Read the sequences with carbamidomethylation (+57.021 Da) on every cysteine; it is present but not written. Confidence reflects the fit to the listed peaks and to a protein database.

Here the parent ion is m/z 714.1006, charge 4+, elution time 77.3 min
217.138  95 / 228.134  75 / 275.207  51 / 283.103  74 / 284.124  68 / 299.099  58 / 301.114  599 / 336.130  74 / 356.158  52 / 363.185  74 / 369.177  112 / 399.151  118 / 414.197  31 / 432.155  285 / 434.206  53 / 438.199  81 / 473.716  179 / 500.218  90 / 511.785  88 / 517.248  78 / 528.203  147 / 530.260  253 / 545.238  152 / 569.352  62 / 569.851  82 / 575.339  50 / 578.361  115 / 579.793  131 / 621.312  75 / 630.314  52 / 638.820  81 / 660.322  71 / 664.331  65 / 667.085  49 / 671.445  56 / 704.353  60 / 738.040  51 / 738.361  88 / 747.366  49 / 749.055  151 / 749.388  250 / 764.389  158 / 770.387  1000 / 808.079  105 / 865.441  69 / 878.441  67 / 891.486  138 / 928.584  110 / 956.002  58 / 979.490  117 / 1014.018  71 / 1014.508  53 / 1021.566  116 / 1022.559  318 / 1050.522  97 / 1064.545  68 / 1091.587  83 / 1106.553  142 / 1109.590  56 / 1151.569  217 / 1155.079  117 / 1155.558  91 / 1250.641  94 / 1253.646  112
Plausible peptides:
* DGQMLPGEDEPLHALVTANTM(+15.99)ENVKK | 99%
Mods: oxidation on M21; Molecular formula: C120H197N33O43S2; Backbone bonds with an ion: 13 of 25; Protein: Splicing factor 1 (SF1, Q15637); Protein's organism: Homo sapiens; Residues whose order the peaks leave open: D1-Q3, G7-D9, P11-L15, M21-V24
Interpreted peaks: y21^3 = 770.387; b3 = 301.114; b4 = 432.155; y10 = 1151.569; y6 = 764.389; b5 = 545.238; y20^2 = 1106.553; y16^2 = 891.486; PGED internal = 399.151; y21^2 = 1155.079; y8 = 979.490; y22^3 = 808.079; y9 = 1050.522; y11 = 1250.641; y9-NH3^2 = 517.248; b3-H2O = 283.103; y7 = 865.441; PGE internal = 284.124; y17^2 = 956.002; y2 = 275.207; y20^3 = 738.040; y6-NH3 = 747.366

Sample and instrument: Sample source (organism): Homo sapiens. The peptides come from proteins digested with trypsin. Fragment ions were generated by HCD.